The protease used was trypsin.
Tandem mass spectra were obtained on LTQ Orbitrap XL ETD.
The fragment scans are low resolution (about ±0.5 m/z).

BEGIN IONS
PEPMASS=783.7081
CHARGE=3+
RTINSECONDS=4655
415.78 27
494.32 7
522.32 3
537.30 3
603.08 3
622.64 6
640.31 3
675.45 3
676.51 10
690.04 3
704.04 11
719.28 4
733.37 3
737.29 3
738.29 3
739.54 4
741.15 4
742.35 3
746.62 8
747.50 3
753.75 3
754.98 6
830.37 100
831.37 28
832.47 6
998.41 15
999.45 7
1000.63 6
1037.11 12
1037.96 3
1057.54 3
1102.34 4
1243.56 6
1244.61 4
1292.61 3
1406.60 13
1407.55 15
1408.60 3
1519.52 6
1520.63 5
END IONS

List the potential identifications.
{"YLPYCTTGVFFGGIPEDENVK": "very strong, 99%"}

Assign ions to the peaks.
- 733.37: y6
- 830.37: y7
- 415.78: y7++
- 1057.54: y10
- 603.08: y11++
- 676.51: y12++
- 1037.11: y19++
- 537.30: b4
- 640.31: b5
- 741.15: b6
- 998.41: b9
- 1292.61: b11
- 675.45: b12++
- 1406.60: b13
- 704.04: b13++
- 1519.52: b14
- 831.37: y7 iso1
- 999.45: b9 iso1
- 1520.63: b14 iso1

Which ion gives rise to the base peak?
m/z 830.37 is y7: the last 7 residues (PEDENVK), charge 1+.